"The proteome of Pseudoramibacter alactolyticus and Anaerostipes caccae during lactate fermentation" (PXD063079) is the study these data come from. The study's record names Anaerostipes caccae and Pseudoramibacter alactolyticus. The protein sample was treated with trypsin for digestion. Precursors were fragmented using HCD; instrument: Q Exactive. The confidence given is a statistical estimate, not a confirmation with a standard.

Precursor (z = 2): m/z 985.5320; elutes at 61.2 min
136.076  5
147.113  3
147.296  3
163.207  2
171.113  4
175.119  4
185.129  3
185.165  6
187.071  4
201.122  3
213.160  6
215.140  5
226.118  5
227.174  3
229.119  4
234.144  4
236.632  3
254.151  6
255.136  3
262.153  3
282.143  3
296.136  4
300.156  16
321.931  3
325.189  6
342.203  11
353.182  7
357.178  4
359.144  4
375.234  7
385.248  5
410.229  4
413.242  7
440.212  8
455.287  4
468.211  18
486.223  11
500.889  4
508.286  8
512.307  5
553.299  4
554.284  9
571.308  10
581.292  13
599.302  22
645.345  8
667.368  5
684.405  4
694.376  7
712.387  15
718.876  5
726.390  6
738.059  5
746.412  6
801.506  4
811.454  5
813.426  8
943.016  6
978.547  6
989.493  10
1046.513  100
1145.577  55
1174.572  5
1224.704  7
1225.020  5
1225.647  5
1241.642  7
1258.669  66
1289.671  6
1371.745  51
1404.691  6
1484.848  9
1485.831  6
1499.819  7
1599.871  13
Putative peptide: EGIADIILVGNEEEILSR
Est. probability: 99%
Formula: C85H144N22O31 | Theoretical neutral mass: 1969.0368 Da | Error: +6.4 ppm | Explained intensity: 71% | Backbone bonds with an ion: 13 of 17 | Protein's organism: Anaerostipes caccae
Identified fragments: y(1) 175.119 | y(2) 262.153 | y(3) 375.234 | y(6) 746.412 | y(8) 989.493 | y(9) 1046.513 | y(10) 1145.577 | y(11) 1258.669 | y(12) 1371.745 | y(13) 1484.848 | y(14) 1599.871 | b(2) 187.071 | b(3) 300.156 | b(5) 486.223 | b(6) 599.302 | b(7) 712.387 | y(11)-17 1241.642 | b(3)-18 282.143 | b(4)-18 353.182 | b(5)-18 468.211 | b(6)-18 581.292 | b(7)-18 694.376 | a(6) 571.308 | internal-GI 171.113 | internal-IA 185.129 | internal-LV-28 185.165 | internal-LS 201.122 | internal-LV 213.160 | internal-II 227.174 | internal-DI 229.119 | internal-DII 342.203 | internal-GIAD 357.178 | internal-IADI 413.242 | internal-DIIL 455.287